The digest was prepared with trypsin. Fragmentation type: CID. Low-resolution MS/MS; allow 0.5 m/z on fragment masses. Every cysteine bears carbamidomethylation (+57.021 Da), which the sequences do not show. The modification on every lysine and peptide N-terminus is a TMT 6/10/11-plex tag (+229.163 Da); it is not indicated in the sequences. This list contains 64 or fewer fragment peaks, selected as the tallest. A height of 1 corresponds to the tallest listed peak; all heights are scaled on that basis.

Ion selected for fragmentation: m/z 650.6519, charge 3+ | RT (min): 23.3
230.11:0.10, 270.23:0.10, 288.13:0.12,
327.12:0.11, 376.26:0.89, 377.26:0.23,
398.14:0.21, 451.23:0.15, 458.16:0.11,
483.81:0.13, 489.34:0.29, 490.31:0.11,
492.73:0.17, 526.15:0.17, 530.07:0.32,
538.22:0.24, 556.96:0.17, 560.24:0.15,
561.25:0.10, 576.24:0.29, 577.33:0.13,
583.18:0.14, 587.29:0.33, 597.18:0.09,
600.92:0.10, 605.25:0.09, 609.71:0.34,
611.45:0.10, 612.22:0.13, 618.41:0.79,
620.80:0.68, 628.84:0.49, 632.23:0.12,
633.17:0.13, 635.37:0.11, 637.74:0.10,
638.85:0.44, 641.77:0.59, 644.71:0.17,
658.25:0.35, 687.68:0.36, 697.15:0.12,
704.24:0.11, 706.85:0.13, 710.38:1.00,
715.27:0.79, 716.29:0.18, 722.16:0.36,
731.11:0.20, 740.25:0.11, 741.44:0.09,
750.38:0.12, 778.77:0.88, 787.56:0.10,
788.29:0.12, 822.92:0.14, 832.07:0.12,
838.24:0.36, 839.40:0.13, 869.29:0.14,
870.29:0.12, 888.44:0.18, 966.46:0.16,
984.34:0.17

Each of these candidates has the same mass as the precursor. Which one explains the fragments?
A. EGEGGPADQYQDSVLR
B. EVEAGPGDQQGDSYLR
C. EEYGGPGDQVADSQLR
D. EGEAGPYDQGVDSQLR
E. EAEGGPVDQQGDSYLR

B
In terms of matched b and y ions, the counts are 1 for A, 15 for B, 3 for C, 3 for D and 11 for E.

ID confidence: firm, 99%
Explained peaks:
- y6+, 710.38
- y11++, 618.41
- b5+, 715.27
- b10++, 620.80
- y7+, 838.24
- b4+, 658.25
- b3+, 587.29
- y4+, 538.22
- b5+ M+1, 716.29
- b15++, 888.44
- b8+, 984.34
- b9++, 556.96
- b8++, 492.73
- precursor-H2O+++, 644.71
- y8+, 966.46
- y3+, 451.23
- b14-H2O++, 822.92
- b7+, 869.29
- y7+ M+1, 839.40
- b12++, 706.85
- y8++ or b8-H2O++, 483.81
- b13++, 750.38
- y2+, 288.13
- b14++, 832.07
- y5++, 327.12
- b2+, 458.16